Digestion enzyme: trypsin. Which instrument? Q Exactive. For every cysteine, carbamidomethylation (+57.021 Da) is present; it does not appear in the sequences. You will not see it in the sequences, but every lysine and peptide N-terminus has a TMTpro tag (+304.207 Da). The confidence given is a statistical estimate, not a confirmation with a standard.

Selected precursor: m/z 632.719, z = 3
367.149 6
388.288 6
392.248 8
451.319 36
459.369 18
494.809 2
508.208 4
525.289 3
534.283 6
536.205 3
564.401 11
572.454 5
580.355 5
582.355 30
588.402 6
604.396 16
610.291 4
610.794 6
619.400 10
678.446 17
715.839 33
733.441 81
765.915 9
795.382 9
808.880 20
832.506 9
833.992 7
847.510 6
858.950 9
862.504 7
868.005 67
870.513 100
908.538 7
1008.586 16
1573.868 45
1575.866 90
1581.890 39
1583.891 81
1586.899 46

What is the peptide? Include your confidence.
SVLEVRTENLK
Confidence: 0.99

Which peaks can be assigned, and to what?
392.248 is b1; 451.319 is y1; 494.809 is b6++; 564.401 is y2; 582.355 is y7++; 604.396 is b3; 678.446 is y3; 733.441 is b4; 832.506 is b5; 908.538 is y5